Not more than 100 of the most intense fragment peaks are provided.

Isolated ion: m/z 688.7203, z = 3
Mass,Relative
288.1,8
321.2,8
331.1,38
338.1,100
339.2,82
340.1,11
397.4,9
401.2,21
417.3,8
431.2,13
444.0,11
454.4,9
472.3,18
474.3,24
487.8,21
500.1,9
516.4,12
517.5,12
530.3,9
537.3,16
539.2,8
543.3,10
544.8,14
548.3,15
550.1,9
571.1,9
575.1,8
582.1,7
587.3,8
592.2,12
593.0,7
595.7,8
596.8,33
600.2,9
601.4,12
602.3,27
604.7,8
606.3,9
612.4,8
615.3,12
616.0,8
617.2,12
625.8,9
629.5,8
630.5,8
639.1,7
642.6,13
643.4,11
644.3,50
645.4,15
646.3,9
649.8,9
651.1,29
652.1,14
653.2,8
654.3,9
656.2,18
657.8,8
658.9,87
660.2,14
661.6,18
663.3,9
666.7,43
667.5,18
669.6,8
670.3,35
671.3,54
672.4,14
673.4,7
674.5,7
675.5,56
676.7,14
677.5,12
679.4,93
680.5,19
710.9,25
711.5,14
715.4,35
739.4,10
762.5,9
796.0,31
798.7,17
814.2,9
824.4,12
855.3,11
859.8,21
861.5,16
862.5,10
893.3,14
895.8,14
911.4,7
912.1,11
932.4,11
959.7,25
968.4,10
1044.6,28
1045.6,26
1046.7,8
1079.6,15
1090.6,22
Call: SNKPHVVVLGGNFAGLGAAQK [0.99]
Mass error: +5.5 ppm
Bonds covered: 13 of 20
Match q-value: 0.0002
Precursor neutral mass: 2063.139 Da
Fragment ions:
417.3 → y4
474.3 → y5
587.3 → y6
644.3 → y7
715.4 → y8
517.5 → y11++
1090.6 → y12
663.3 → b6
762.5 → b7
861.5 → b8
516.4 → b10++
544.8 → b11++
675.5 → b13++
710.9 → b14++
739.4 → b15++
796.0 → b16++
824.4 → b17++
895.8 → b19++
959.7 → b20++
602.3 → y13++ or b12++

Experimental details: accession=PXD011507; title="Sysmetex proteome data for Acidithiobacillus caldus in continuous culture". Sample species: Acidithiobacillus caldus. Conditions of this sample: strain: DSM 8584; genome: GCF_000175575.2; setting: axenic continuous culture, 38 °C; medium: Mackintosh basal salt medium with 5 mM potassium tetrathionate, pH 2.0. Proteins were subjected to digestion with trypsin. For these measurements the instrument was LTQ Orbitrap Elite and fragmentation was done by CID. Fragment masses are of low resolution, good to about 0.5 m/z.